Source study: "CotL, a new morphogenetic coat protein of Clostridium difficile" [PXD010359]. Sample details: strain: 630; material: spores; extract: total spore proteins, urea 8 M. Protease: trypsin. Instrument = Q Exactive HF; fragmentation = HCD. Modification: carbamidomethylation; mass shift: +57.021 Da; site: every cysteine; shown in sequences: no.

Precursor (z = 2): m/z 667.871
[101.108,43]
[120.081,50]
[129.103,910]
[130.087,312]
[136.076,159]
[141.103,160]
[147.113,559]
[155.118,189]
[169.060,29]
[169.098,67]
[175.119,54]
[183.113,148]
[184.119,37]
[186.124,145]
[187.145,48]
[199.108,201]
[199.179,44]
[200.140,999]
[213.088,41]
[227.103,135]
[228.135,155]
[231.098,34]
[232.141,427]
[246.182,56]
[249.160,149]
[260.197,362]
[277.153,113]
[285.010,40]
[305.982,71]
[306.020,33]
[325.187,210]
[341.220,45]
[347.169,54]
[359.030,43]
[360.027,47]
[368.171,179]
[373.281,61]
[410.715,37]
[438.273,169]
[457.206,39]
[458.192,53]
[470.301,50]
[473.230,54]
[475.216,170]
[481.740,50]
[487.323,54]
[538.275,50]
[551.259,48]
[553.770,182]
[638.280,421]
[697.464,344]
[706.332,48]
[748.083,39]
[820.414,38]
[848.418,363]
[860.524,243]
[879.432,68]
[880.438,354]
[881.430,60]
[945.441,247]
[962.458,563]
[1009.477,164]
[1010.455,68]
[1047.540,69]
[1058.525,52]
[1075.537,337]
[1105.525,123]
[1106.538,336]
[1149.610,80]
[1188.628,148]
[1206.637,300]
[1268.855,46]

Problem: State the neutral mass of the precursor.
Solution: 1333.727 Da. Working: subtract the proton mass 1.00728 from the m/z, then multiply by 2.

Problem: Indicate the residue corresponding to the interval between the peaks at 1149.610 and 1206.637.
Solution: That is a gap of 57.027, so it matches glycine (G) (residue mass 57.021).

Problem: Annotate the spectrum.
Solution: 147.11 [y(1)]; 260.20 [y(2)]; 373.28 [y(3)]; 487.32 [y(4)]; 697.46 [y(6)]; 860.52 [y(7)]; 1149.61 [y(10)]; 1206.64 [y(11)]; 186.12 [b(2)]; 475.22 [b(5)]; 638.28 [b(6)]; 368.17 [b(7)²⁺]; 848.42 [b(8)]; 962.46 [b(9)]; 1075.54 [b(10)]; 538.28 [b(10)²⁺]; 1188.63 [b(11)]; 129.10 [y(1)-H2O]; 130.09 [y(1)-NH3]; 470.30 [y(4)-NH3]; 169.10 [b(2)-NH3]; 457.21 [b(5)-H2O]; 458.19 [b(5)-NH3]; 945.44 [b(9)-NH3]; 1058.53 [b(10)-NH3]; 101.11 [a(1)]; 200.14 [internal-IN-CO]; 228.14 [internal-IN]; 325.19 [internal-PIN]; 341.22 [internal-INL]; 438.27 [internal-PINL]; 136.08 [Y immonium]

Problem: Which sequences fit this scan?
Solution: KGSSDYPINLLK
Confidence: very high, 99%
Alternative assignments: n/a